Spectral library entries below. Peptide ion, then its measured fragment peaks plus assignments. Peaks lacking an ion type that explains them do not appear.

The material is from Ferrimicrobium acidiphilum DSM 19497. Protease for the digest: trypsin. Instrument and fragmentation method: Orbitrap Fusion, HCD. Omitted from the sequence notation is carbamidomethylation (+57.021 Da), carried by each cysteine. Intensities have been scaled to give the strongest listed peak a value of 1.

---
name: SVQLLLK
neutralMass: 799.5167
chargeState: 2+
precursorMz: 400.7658
msms:
  - mz: 101.0709
    intensity: 0.058
    ion: "Q immonium"
  - mz: 129.1021
    intensity: 0.069
    ion: "y1-H2O"
  - mz: 130.0862
    intensity: 0.058
    ion: "y1-NH3"
  - mz: 147.1127
    intensity: 0.173
    ion: "y1"
  - mz: 159.1128
    intensity: 1.000
    ion: "a2"
  - mz: 187.1076
    intensity: 0.167
    ion: "b2"
  - mz: 199.1806
    intensity: 0.282
    ion: "internal-LL-CO"
  - mz: 214.1562
    intensity: 0.034
    ion: "internal-QL-CO"
  - mz: 227.1756
    intensity: 0.152
    ion: "internal-LL"
  - mz: 242.1502
    intensity: 0.076
    ion: "internal-QL"
  - mz: 260.1971
    intensity: 0.139
    ion: "y2"
  - mz: 315.1660
    intensity: 0.051
    ion: "b3"
  - mz: 355.2340
    intensity: 0.142
    ion: "internal-QLL"
  - mz: 357.2498
    intensity: 0.024
    ion: "y6^2+"
  - mz: 373.2815
    intensity: 0.092
    ion: "y3"
  - mz: 428.2524
    intensity: 0.024
    ion: "b4"
  - mz: 468.3191
    intensity: 0.028
    ion: "internal-QLLL"
  - mz: 486.3651
    intensity: 0.143
    ion: "y4"
  - mz: 597.3995
    intensity: 0.327
    ion: "y5-NH3"
  - mz: 614.4235
    intensity: 0.507
    ion: "y5"
  - mz: 713.4893
    intensity: 0.035
    ion: "y6"
Match confidence: 0.99

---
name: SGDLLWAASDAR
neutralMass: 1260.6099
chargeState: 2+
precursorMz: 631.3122
msms:
  - mz: 145.0610
    intensity: 0.023
    ion: "b2"
  - mz: 159.0914
    intensity: 0.024
    ion: "W immonium"
  - mz: 175.1186
    intensity: 0.027
    ion: "y1"
  - mz: 199.1790
    intensity: 0.018
    ion: "internal-LL-CO"
  - mz: 201.1231
    intensity: 0.031
    ion: "internal-DL-CO"
  - mz: 227.1745
    intensity: 0.027
    ion: "internal-LL"
  - mz: 229.1165
    intensity: 0.015
    ion: "internal-DL"
  - mz: 246.1561
    intensity: 0.192
    ion: "y2"
  - mz: 260.0879
    intensity: 0.304
    ion: "b3"
  - mz: 286.1407
    intensity: 0.019
    ion: "internal-GDL"
  - mz: 345.1768
    intensity: 0.090
    ion: "a4"
  - mz: 355.1619
    intensity: 0.043
    ion: "b4-H2O"
  - mz: 373.1716
    intensity: 0.178
    ion: "b4"
  - mz: 448.2152
    intensity: 0.035
    ion: "y4"
  - mz: 458.2607
    intensity: 0.086
    ion: "a5"
  - mz: 468.2459
    intensity: 0.027
    ion: "b5-H2O"
  - mz: 486.2552
    intensity: 0.080
    ion: "b5"
  - mz: 519.2520
    intensity: 0.137
    ion: "y5"
  - mz: 590.2900
    intensity: 0.421
    ion: "y6"
  - mz: 644.3426
    intensity: 0.023
    ion: "a6"
  - mz: 654.3245
    intensity: 0.019
    ion: "b6-H2O"
  - mz: 672.3364
    intensity: 0.032
    ion: "b6"
  - mz: 743.3752
    intensity: 0.019
    ion: "b7"
  - mz: 776.3687
    intensity: 1.000
    ion: "y7"
  - mz: 889.4523
    intensity: 0.304
    ion: "y8"
  - mz: 1002.5318
    intensity: 0.025
    ion: "y9"
Match confidence: 0.99

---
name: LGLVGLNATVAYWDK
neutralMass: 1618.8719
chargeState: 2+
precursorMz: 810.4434
msms:
  - mz: 136.0752
    intensity: 0.035
    ion: "Y immonium"
  - mz: 159.0918
    intensity: 0.026
    ion: "W immonium"
  - mz: 171.1130
    intensity: 0.047
    ion: "b2"
  - mz: 262.1407
    intensity: 0.065
    ion: "y2"
  - mz: 270.1812
    intensity: 0.050
    ion: "internal-GLV"
  - mz: 284.1966
    intensity: 0.331
    ion: "b3"
  - mz: 355.2694
    intensity: 0.133
    ion: "a4"
  - mz: 383.2663
    intensity: 0.045
    ion: "b4"
  - mz: 412.2910
    intensity: 0.066
    ion: "a5"
  - mz: 440.2888
    intensity: 0.087
    ion: "b5"
  - mz: 448.2204
    intensity: 0.122
    ion: "y3"
  - mz: 553.3734
    intensity: 0.072
    ion: "b6"
  - mz: 611.2845
    intensity: 0.125
    ion: "y4"
  - mz: 659.8442
    intensity: 0.048
    ion: "y12-H2O^2+"
  - mz: 668.8498
    intensity: 0.075
    ion: "y12^2+"
  - mz: 682.3210
    intensity: 0.178
    ion: "y5"
  - mz: 781.3885
    intensity: 0.081
    ion: "y6"
  - mz: 801.4456
    intensity: 0.071
    ion: "p-H2O^2+"
  - mz: 801.9343
    intensity: 0.054
    ion: "p-NH3^2+"
  - mz: 882.4359
    intensity: 0.185
    ion: "y7"
  - mz: 953.4718
    intensity: 0.225
    ion: "y8"
  - mz: 1067.5161
    intensity: 0.479
    ion: "y9"
  - mz: 1180.6044
    intensity: 0.172
    ion: "y10"
  - mz: 1220.5890
    intensity: 0.061
    ion: "y11-NH3"
  - mz: 1237.6228
    intensity: 1.000
    ion: "y11"
  - mz: 1336.6882
    intensity: 0.223
    ion: "y12"
Match confidence: 0.99